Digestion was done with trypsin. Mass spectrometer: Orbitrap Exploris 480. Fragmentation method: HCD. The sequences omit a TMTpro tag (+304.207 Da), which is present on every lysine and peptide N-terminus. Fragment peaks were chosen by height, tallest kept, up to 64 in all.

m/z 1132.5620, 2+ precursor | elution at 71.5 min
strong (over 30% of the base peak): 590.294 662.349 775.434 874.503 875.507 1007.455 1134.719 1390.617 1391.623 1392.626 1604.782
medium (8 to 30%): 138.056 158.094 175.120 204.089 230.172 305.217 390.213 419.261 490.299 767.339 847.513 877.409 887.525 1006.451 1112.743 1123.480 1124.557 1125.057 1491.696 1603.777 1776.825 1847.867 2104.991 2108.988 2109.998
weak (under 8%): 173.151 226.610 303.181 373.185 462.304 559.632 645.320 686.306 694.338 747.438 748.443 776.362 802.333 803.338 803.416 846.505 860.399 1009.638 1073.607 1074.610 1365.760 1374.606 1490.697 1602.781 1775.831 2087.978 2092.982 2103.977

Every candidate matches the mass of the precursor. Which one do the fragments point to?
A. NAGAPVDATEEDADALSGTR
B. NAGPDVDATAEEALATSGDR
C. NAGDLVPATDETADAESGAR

The answer is NAGDLVPATDETADAESGAR, option C.

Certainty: 99%
Ions assigned: 158.094: y1-NH3 | 175.120: y1 | 303.181: y3 | 305.217: whole tag | 373.185: y4-NH3 | 390.213: y4 | 419.261: b1 | 462.304: a2 | 490.299: b2 | 590.294: y6 | 645.320: b4-NH3 | 662.349: b4 | 747.438: a5 | 775.434: b5 | 776.362: y8 | 846.505: a6 | 874.503: b6 | 875.507: b6 M+1 | 877.409: y9 | 1006.451: y10 | 1390.617: y14 | 1602.781: y16